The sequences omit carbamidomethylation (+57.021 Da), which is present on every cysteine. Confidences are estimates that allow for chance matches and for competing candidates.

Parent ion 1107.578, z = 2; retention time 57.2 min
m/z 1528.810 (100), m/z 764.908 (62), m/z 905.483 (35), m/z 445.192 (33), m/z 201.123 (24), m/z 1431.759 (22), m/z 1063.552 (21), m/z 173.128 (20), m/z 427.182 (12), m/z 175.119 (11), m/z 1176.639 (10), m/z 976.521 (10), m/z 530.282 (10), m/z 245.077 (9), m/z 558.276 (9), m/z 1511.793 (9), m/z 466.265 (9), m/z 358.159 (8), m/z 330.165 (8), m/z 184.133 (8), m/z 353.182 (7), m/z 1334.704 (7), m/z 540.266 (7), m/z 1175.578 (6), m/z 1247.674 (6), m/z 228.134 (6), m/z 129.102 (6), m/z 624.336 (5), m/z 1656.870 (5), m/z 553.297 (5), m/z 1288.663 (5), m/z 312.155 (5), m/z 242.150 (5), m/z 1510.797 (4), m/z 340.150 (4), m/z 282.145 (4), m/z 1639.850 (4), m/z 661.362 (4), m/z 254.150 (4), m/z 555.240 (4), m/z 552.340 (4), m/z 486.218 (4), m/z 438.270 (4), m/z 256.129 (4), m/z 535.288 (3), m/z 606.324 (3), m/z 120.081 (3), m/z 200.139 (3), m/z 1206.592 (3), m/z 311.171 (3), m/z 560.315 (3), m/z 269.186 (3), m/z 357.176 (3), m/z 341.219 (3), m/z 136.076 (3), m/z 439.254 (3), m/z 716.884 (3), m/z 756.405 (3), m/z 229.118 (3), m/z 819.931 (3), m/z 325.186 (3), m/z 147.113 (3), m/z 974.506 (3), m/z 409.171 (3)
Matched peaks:
175.119	y1
560.315	y5
661.362	y6
905.483	y8
976.521	y9
1063.552	y10
1176.639	y11
1247.674	y12
624.336	y12(2+)
1334.704	y13
1431.759	y14
1528.810	y15
764.908	y15(2+)
1656.870	y16
201.123	b2
330.165	b3
445.192	b4
558.276	b5
1510.797	y15-18
1511.793	y15-17
1639.850	y16-17
819.931	y16-18(2+)
312.155	b3-18
427.182	b4-18
540.266	b5-18
173.128	a2
530.282	a5
229.118	int DL
242.150	int LQ
245.077	int ED
256.129	int PSA
282.145	int PPS
340.150	int IED-18
353.182	int PPSA
357.176	int DLQ
358.159	int IED
466.265	int PPSAL
486.218	int EDLQ
553.297	int PPSALS
120.081	F immonium
Proposed peptides:
* SIEDLQPPSALSAPFTNSLAR (confidence 0.99)
Modifications: none
Explained intensity: 85%
Cleavages seen: 15 of 20
From protein: Formin-like protein 3 (FMNL3, Q8IVF7)
Observed mass: 2213.141 Da

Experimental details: Taxon: Homo sapiens. Experimental condition: clinical group: histologically normal; time: fetal; material: testis; extract: basic reversed-phase peptide fractionation; method: basic reversed-phase fractionation, LTQ Orbitrap Elite; fraction: 23. The proteins had been digested by trypsin. Fragmentation = HCD.